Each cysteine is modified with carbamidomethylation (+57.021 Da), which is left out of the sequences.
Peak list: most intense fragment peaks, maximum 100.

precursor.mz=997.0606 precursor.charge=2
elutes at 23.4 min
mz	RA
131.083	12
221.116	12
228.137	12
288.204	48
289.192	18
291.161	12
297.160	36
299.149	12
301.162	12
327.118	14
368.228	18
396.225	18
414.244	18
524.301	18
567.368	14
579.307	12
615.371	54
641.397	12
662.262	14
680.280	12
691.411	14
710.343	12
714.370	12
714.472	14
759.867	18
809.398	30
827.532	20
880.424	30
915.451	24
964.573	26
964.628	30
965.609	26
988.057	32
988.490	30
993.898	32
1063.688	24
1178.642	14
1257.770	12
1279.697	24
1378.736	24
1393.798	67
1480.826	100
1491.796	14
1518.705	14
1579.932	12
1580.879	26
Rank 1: AGVSVVSGGTDVHLVLVDLR (confidence 0.99)
Elemental formula: C87H149N25O28; Intensity explained: 54%; Bond coverage: 13 of 19; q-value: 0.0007
Peak identities:
ion	m/z
b3	228.137
y2	288.204
b4-H2O	297.160
b5-H2O	396.225
b5	414.244
y5	615.371
b9	714.370
y6	714.472
y7	827.532
y8	964.573
precursor-H2O++	988.057
y9	1063.688
y10	1178.642
b14	1279.697
b15	1378.736
y13	1393.798
y14	1480.826
b16	1491.796
y15	1579.932

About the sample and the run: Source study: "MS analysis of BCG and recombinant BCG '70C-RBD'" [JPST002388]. Sample conditions: organism: Mycobacterium bovis BCG; medium: Sauton medium; extract: SDS-PAGE gel band, in-gel trypsin digest. The protease here was trypsin. Mass spectrometer used: TripleTOF 5600.